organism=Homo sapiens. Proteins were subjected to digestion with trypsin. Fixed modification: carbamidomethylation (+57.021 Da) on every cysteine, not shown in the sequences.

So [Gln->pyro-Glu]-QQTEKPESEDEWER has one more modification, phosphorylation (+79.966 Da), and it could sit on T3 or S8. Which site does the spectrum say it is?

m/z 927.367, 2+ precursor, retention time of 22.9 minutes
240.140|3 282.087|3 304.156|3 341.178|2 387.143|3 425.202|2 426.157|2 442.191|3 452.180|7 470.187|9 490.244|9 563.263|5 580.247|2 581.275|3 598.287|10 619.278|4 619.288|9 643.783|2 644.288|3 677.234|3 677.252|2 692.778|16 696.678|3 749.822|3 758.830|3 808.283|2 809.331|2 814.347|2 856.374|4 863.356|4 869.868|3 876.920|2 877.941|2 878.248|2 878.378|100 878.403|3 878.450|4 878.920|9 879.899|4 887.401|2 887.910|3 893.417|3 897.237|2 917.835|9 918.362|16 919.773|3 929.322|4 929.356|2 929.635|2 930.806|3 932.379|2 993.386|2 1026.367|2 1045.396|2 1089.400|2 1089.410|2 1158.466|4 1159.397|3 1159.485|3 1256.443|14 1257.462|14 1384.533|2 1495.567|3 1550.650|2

Evidence: b5 at 598.287, y10++ at 692.778 and y9 at 1256.443. Fits S8. Does not fit T3. The modification is assigned to S8: [Gln->pyro-Glu]-QQTEKPES[Phospho]EDEWER.

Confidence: almost certain, 99%
Interpreted peaks: 304.16 y2 +ER | 490.24 y3 +W | 619.29 y4 +E | 863.36 y6 +ED | 1159.40 y8 +ES[Phospho] | 1256.44 y9 +P | 1384.53 y10 +K | 692.78 y10++ | 470.19 b4 | 598.29 b5 +K | 932.38 y7-H3PO4 | 1158.47 y9-H3PO4 | 643.78 y10-H3PO4++ | 1495.57 y11-H2O | 758.83 y12-H3PO4++ | 452.18 b4-H2O | 893.42 b8-H3PO4 | 878.38 prec-H3PO4++ | 918.36 prec-H2O++ | 644.29 y10-H3PO4++ iso1